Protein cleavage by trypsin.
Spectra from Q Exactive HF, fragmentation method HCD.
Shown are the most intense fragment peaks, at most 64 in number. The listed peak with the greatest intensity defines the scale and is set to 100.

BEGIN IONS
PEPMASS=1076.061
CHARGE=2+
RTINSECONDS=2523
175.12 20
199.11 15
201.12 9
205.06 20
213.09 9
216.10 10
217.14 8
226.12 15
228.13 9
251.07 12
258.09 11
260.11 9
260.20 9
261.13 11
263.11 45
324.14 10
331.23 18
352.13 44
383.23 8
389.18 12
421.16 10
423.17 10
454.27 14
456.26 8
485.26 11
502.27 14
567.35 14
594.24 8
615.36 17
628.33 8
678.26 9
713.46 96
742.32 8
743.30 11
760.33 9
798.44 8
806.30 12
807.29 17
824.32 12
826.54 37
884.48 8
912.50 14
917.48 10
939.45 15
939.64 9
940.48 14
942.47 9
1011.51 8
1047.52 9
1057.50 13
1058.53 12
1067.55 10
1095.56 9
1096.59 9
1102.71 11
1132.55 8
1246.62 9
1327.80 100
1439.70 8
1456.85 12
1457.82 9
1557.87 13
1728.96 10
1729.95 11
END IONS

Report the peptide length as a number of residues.
Number of residues: 20.

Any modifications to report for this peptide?
Yes, this peptide carries oxidation on M1.

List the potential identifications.
M[Oxidation]GFAGNTEPQYILPTAIAIK
Match confidence: very high

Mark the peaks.
y2 260.20, y3 331.23, y7 713.46, y8 826.54, y9 939.64, y12 1327.80, y13 1456.85, y14 1557.87, y16 1728.96, b2 205.06, b3 352.13, b4 423.17, b6 594.24, b8 824.32, b7-17 678.26, b8-64 760.33, b8-18 806.30, b8-17 807.29, a3 324.14, parent-17^2 1067.55, int(PT) 199.11, int(NT) 216.10, int(PQ) 226.12, int(LPTA) 383.23, int(PQY) 389.18, int(PTAIA) 454.27, int(PQYI) 502.27, int(PTAIAI) 567.35, int(PQYIL) 615.36

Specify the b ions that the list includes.
b2, b3, b4, b6 and b8.